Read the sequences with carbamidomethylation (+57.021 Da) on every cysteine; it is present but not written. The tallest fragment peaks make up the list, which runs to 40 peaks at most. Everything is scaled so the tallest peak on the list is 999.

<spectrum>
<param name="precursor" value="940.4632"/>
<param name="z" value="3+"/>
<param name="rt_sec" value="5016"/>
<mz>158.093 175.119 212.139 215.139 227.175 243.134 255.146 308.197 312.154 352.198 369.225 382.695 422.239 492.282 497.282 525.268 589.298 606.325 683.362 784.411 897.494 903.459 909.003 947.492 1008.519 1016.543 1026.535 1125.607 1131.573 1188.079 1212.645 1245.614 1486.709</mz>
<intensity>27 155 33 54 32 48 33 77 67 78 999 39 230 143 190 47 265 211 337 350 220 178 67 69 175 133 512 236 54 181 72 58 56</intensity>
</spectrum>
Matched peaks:
mz,ion
175.12,y1
369.23,y3
497.28,y4
683.36,y5
784.41,y6
897.49,y7
1026.54,y8
1125.61,y9
1212.65,y10
1486.71,y12
492.28,b5
606.33,b6
903.46,b9
1016.54,b10
1131.57,b11
158.09,y1-NH3
255.15,y2-NH3
352.20,y3-NH3
1008.52,y8-H2O
589.30,b6-NH3
215.14,int LT
243.13,int EL
308.20,int PPI
422.24,int PPIN
Top candidate: PSPPINPEAIDTTCNSVELTWQPPR (confidence 99%)
Precursor error: +2.9 ppm; Cleavages seen: 15 of 24; Source protein: Titin (Ttn, A2ASS6); Residues: 18902-18926; Protein's organism: Mus musculus; Measured neutral mass: 2818.368 Da; Stretches of unproven order: P1-I5, P7-A9, C14-N15

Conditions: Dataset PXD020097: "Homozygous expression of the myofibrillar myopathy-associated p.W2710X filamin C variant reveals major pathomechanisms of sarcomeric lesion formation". Biological source: Mus musculus. Conditions of this sample: material: soleus muscle fiber sarcoplasm, laser-microdissected; extract: tryptic digest. Proteins were cut into peptides with trypsin. Mass spectrometer used: Q Exactive.